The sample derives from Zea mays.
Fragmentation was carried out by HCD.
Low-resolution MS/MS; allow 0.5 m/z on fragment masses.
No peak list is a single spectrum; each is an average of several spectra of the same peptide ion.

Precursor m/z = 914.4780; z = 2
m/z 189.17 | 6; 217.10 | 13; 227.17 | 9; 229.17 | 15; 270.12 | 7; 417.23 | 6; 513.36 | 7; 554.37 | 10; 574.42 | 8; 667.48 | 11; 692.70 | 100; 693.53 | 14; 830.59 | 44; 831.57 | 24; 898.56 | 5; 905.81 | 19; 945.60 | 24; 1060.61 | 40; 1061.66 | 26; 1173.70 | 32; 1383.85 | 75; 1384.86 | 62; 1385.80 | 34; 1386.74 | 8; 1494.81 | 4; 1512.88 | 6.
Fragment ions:
y6+: 667.48
y7+ +Y: 830.59
y8+ +D: 945.60
y9+ +D: 1060.61
y10+ +L: 1173.70
y12+ +PL: 1383.85
y12++: 692.70
y13+ +E: 1512.88
b2+ +ES: 217.10
a2+: 189.17
a4+: 417.23
parent-H2O++: 905.81
y7+ 13C: 831.57
y9+ 13C: 1061.66
y12+ 13C: 1384.86
Putative peptide: ESVEPLLDDYRPPGIK (very strong, 99%)
Explained intensity: 80%